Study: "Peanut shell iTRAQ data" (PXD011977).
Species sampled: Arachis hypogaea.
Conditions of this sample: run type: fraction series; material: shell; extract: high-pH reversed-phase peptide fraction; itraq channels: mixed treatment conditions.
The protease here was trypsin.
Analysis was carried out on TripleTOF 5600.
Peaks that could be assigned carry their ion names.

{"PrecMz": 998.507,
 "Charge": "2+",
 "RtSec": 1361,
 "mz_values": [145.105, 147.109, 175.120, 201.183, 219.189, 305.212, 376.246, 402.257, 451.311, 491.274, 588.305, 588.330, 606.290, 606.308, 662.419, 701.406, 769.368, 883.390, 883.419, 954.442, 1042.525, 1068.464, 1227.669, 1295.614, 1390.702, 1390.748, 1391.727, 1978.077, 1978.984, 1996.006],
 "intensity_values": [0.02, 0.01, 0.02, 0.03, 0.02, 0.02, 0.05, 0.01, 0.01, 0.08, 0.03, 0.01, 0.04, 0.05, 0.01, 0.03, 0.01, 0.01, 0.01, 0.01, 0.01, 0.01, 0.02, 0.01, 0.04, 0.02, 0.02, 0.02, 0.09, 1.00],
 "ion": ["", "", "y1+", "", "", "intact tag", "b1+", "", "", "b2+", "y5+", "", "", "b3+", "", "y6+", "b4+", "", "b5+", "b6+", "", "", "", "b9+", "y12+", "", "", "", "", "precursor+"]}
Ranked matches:
1. [+304.2054]-ADDYNANNIIGENLR: 0.99
Calculated mass: 1994.9964 Da
Bonds covered: 9 of 14
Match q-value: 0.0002
Source protein: XS domain-containing protein (Ahy_A03g011363, A0A445DQL1)
Location: 220-234
Measured neutral mass: 1994.999 Da
Order taken from the database: N7-I9, G11-L14